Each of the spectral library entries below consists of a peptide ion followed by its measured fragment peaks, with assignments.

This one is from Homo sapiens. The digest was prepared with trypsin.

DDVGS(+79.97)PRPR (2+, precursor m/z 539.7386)
1) 255.140/2%
2) 263.164/3% = y4++
3) 297.677/2% = y5-H3PO4++
4) 298.219/3%
5) 375.670/2%
6) 375.714/2%
7) 375.727/4% = y7-H3PO4++
8) 376.221/9%
9) 424.710/5% = y7++
10) 429.251/3%
11) 433.234/3% = y8-H3PO4++
12) 433.241/2%
13) 433.739/4%
14) 441.228/2%
15) 441.672/3%
16) 449.144/3%
17) 455.713/2%
18) 482.005/2%
19) 482.233/14% = y8++
20) 482.750/2%
21) 483.192/7%
22) 490.750/100% = prec-H3PO4++
23) 490.774/5%
24) 493.240/4%
25) 499.270/3%
26) 508.697/3%
27) 523.692/2%
28) 525.322/8% = y4
29) 531.695/3%
30) 552.146/2%
31) 605.303/2%
32) 634.341/3%
33) 651.368/6% = y6-H3PO4
34) 732.314/2% = y6-NH3
35) 749.344/5% = y6
36) 770.318/2%
37) 807.303/5% = b7
38) 864.328/3%
39) 864.345/2%
40) 975.355/4%
Confidence: very high, 99%

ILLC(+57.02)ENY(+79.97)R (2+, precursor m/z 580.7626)
1) 199.174/6%
2) 228.180/6%
3) 274.121/5% = int. LC(+57.02)
4) 403.171/5%
5) 411.135/11% = y5++
6) 411.142/7%
7) 415.717/5%
8) 418.148/7% = y2
9) 467.676/5% = y6++
10) 468.176/8%
11) 469.238/6%
12) 515.171/6% = y3-NH3
13) 532.185/6%
14) 532.192/6% = y3
15) 532.208/5%
16) 562.247/5%
17) 619.160/5%
18) 643.222/20% = y4-H2O
19) 661.235/18% = y4
20) 661.293/9%
21) 666.272/5%
22) 714.411/5%
23) 788.369/5%
24) 803.250/8% = y5-H2O
25) 804.236/12% = y5-NH3
26) 821.267/100% = y5
27) 821.299/6%
28) 822.287/11%
29) 823.280/5%
30) 824.258/5%
31) 825.432/7%
32) 902.473/5%
33) 913.400/5%
34) 917.310/5%
35) 917.370/5%
36) 934.345/66% = y6
37) 934.365/10%
38) 934.431/6%
39) 1029.425/5% = y7-H2O
40) 1047.435/19% = y7
Confidence: very high, 99%

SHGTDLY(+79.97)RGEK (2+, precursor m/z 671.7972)
1) 371.230/13%
2) 548.163/11%
3) 548.189/15%
4) 552.738/17%
5) 560.212/15%
6) 574.816/15%
7) 581.730/11%
8) 584.323/11%
9) 590.728/12%
10) 598.736/13% = b10++
11) 599.243/16% = b10++ 13C
12) 605.792/13%
13) 607.746/23%
14) 611.279/13% = b6
15) 614.814/11%
16) 622.316/11%
17) 622.804/24% = prec-H3PO4++
18) 622.823/14%
19) 623.289/11%
20) 623.757/18%
21) 623.806/49%
22) 628.271/13%
23) 628.280/19% = y10++
24) 628.781/33%
25) 631.807/11%
26) 631.822/11%
27) 645.268/100%
28) 654.287/20%
29) 655.265/13%
30) 655.619/11%
31) 662.786/64% = prec-H2O++
32) 666.282/12%
33) 845.403/23% = y6
34) 854.321/10% = b7
35) 902.443/11%
36) 1100.482/29% = y9-H2O
37) 1118.470/13%
38) 1118.483/19% = y9
39) 1118.503/23%
40) 1120.490/22%
Confidence: very high, 99%

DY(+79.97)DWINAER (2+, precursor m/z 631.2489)
1) 302.107/5%
2) 304.189/5%
3) 313.082/5%
4) 331.068/24% = a2
5) 359.061/8% = b2
6) 359.068/8%
7) 360.076/4%
8) 375.197/25% = y3
9) 439.049/4%
10) 446.095/5% = a3
11) 472.213/16% = y4-NH3
12) 474.080/5%
13) 474.090/83% = b3
14) 474.103/15%
15) 489.243/93% = y4
16) 489.267/4%
17) 552.699/5%
18) 564.724/4% = y8-H2O++
19) 566.690/4%
20) 579.217/5%
21) 586.310/5%
22) 599.180/4%
23) 602.327/100% = y5
24) 602.440/4%
25) 613.277/4%
26) 614.223/6%
27) 622.764/4%
28) 623.236/14%
29) 660.168/54% = b4
30) 660.183/8%
31) 727.246/5%
32) 728.252/5%
33) 773.254/10% = b5
34) 788.406/49% = y6
35) 790.423/5%
36) 886.409/6% = y7-NH3
37) 903.431/55% = y7
38) 904.448/6%
39) 904.464/6%
40) 1156.428/6%
Confidence: very high, 99%

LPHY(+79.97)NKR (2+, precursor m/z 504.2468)
1) 211.162/20%
2) 263.120/14%
3) 322.188/11%
4) 353.100/12%
5) 390.673/14%
6) 399.174/66% = y5++
7) 399.188/15%
8) 400.691/16%
9) 402.677/15%
10) 403.673/12%
11) 404.691/17%
12) 412.175/12%
13) 412.181/29%
14) 412.230/14%
15) 417.256/29% = y3
16) 428.245/17%
17) 443.268/14%
18) 447.700/45% = y6++
19) 447.718/18%
20) 455.755/12%
21) 469.153/13%
22) 473.706/21%
23) 473.716/30%
24) 477.720/13%
25) 478.158/11%
26) 482.735/13%
27) 486.731/12%
28) 487.249/12%
29) 495.733/17% = prec-NH3++
30) 495.740/15%
31) 622.249/11%
32) 660.286/100% = y4
33) 720.298/12%
34) 780.318/18% = y5-NH3
35) 781.354/16%
36) 788.405/15%
37) 797.355/71% = y5
38) 798.327/12%
39) 798.348/30%
40) 895.537/10%
Confidence: very high, 98%

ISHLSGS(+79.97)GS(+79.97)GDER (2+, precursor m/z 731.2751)
1) 321.177/5%
2) 338.179/12% = b3
3) 338.192/4%
4) 451.271/4% = b4
5) 538.296/3% = b5
6) 538.365/3%
7) 582.729/7%
8) 589.682/4%
9) 590.768/4%
10) 625.739/3% = y12-H3PO4++
11) 628.130/3%
12) 631.209/5%
13) 631.217/3% = y11++
14) 631.239/3%
15) 631.735/4%
16) 632.313/4%
17) 633.296/18%
18) 664.339/5% = b7-H3PO4
19) 673.274/6%
20) 673.283/5%
21) 682.169/3%
22) 682.287/100% = prec-H3PO4++
23) 682.308/4%
24) 682.803/10%
25) 682.837/4%
26) 683.278/4%
27) 689.310/4%
28) 722.210/3%
29) 722.252/3%
30) 722.771/4% = prec-NH3++
31) 725.320/3%
32) 725.942/4%
33) 728.283/4%
34) 815.326/7%
35) 830.400/3%
36) 913.302/5% = y9-H3PO4
37) 914.318/8%
38) 928.528/3%
39) 1011.273/5% = y9
40) 1012.293/3%
Confidence: high, 90%
Also possible: ISHLS(+79.97)GSGS(+79.97)GDER [very low, 5%]